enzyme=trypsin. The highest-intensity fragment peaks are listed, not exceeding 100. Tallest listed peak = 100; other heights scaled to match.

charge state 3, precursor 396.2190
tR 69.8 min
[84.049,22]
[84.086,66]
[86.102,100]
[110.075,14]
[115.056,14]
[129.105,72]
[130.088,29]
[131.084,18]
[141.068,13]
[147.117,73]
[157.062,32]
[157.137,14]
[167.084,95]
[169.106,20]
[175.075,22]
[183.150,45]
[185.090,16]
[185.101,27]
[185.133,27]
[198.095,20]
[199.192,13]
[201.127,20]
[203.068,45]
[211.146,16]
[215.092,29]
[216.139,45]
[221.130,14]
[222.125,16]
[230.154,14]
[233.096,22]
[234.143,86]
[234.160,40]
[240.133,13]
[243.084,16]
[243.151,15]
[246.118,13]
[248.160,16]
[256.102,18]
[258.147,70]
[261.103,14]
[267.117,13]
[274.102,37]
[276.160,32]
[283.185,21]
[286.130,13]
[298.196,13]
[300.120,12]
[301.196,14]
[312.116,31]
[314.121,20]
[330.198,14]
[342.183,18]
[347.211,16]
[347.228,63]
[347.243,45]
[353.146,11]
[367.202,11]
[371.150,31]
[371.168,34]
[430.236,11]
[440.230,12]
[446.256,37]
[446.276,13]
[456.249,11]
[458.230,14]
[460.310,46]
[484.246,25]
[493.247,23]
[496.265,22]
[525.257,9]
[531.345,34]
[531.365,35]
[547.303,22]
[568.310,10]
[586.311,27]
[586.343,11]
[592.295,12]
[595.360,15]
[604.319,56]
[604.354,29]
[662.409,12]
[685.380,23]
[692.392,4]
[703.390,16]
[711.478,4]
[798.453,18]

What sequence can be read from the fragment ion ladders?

The 3+ precursor at m/z 396.2190 corresponds to a neutral mass of 1185.635 Da.

In the y series, reading runs from the C-terminus and begins at water plus a proton (19.018):
y1 147.117: +128.099 = K
y2 276.160: +129.043 = E
y4 446.256: +170.096 = a gap consistent with A + V, or G + L/I
y5 547.303: +101.047 = T
y6 604.319: +57.016 = G
y7 703.390: +99.071 = V
What is left from the last y ion to MH+: 483.25 = a gap, left open

b series from the N-terminal end, starting value H+ (1.007):
b2 203.068: +202.061 = a gap consistent with A + M, or D + S
b3 274.102: +71.034 = A
b4 371.150: +97.048 = P
b5 484.246: +113.096 = L/I

So far the sequence reads [gap 202.061]APLVGT[gap 170.096]EK, with masses in place of the unread parts. L is written for L/I.

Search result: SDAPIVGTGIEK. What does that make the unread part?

202.061 Da is SD, whose residues add up to 202.059.
170.096 Da is GI, whose residues add up to 170.106.
Calculated mass 1185.624 Da; observed 1185.635 Da.

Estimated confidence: high, 99%
Peak labels: 130.088 [y1-NH3], 147.117 [y1], 175.075 [a2], 203.068 [b2], 256.102 [b3-H2O], 258.147 [y2-H2O], 274.102 [b3], 276.160 [y2], 353.146 [b4-H2O], 367.202 [y11^3], 371.150 [b4], 446.256 [y4], 456.249 [a5], 484.246 [b5], 547.303 [y5], 586.311 [y6-H2O], 604.319 [y6], 685.380 [y7-H2O], 703.390 [y7], 798.453 [y8-H2O]